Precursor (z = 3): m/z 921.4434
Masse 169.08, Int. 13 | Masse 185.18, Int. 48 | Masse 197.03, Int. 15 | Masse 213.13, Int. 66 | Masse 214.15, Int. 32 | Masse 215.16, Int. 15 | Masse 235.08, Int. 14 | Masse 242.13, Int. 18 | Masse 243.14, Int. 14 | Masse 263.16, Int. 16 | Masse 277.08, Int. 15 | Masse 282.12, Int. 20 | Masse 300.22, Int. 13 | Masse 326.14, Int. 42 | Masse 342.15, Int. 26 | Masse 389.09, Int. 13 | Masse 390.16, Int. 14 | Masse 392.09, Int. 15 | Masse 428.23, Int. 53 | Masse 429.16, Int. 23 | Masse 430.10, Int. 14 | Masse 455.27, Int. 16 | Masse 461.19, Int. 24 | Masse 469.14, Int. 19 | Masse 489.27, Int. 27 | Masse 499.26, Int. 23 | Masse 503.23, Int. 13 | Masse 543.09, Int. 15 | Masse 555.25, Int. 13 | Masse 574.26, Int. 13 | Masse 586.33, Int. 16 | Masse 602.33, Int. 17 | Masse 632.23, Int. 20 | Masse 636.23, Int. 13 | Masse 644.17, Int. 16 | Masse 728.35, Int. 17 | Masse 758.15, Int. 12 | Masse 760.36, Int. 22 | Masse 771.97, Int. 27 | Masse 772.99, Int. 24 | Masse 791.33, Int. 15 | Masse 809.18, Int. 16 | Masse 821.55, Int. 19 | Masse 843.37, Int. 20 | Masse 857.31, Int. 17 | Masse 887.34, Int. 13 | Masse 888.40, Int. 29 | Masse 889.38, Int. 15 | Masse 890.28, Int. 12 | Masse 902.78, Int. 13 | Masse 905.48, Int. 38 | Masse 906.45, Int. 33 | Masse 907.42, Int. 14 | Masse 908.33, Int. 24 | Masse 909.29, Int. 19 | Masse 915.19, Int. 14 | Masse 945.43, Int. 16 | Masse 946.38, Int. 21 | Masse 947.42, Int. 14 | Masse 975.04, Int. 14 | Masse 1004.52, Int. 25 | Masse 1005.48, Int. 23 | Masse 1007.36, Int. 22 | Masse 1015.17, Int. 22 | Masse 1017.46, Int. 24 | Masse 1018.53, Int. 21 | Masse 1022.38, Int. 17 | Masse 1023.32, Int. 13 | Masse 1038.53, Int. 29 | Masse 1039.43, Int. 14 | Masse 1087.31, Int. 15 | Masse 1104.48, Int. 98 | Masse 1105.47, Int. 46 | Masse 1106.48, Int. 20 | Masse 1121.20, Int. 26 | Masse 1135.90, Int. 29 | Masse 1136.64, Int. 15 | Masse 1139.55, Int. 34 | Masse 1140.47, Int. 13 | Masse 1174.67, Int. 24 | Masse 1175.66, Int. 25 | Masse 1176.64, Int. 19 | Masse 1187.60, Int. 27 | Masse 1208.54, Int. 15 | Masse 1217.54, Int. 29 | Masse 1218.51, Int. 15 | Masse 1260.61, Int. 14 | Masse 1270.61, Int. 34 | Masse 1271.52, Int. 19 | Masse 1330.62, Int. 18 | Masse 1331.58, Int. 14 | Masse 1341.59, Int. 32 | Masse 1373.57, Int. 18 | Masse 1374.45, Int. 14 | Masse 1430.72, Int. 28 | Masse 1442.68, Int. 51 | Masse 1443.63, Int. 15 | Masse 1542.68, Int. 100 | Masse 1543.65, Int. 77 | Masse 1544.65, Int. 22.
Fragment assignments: 469.14 (y(3)) | 235.08 (y(3)²⁺) | 632.23 (y(4)) | 760.36 (y(5)) | 888.40 (y(6)) | 1017.46 (y(7)) | 1104.48 (y(8)) | 1217.54 (y(9)) | 1330.62 (y(10)) | 1542.68 (y(12)) | 771.97 (y(12)²⁺) | 821.55 (y(13)²⁺) | 586.33 (b(6)) | 1022.38 (b(10)) | 197.03 (b(2)-NH3) | 857.31 (b(9)-H2O) | 889.38 (y(6) iso1) | 1023.32 (b(10) iso1) | 1105.47 (y(8) iso1) | 1218.51 (y(9) iso1) | 1331.58 (y(10) iso1) | 1543.65 (y(12) iso1)
Potential peptides:
* VNPDCGSTTFVVPDLLSEQQYFFR [0.99]
Modifications: none
Formula: C125H184N30O39S
Intensity explained: 28%
Bond coverage: 12 of 23
Source protein: Titin (TTN, Q8WZ42)
Position in protein: 16888-16911
Organism: Homo sapiens
Observed mass: 2761.308 Da
Order taken from the database: V1-G6, S7-F10, P13-D14, F22-R24

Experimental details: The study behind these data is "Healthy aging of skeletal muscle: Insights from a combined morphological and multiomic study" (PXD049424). The specimen is from Homo sapiens. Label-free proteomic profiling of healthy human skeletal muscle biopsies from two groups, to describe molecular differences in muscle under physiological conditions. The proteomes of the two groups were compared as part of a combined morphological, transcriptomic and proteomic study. Recorded for this sample: material: skeletal muscle biopsy; clinical group: healthy (no neuromuscular disorder); extract: whole tissue protein lysate, tryptic digest. Digestion of the proteins employed trypsin. Tandem mass spectra were obtained on Orbitrap Fusion Lumos by means of HCD fragmentation. Fragment masses are of low resolution, good to about 0.5 m/z.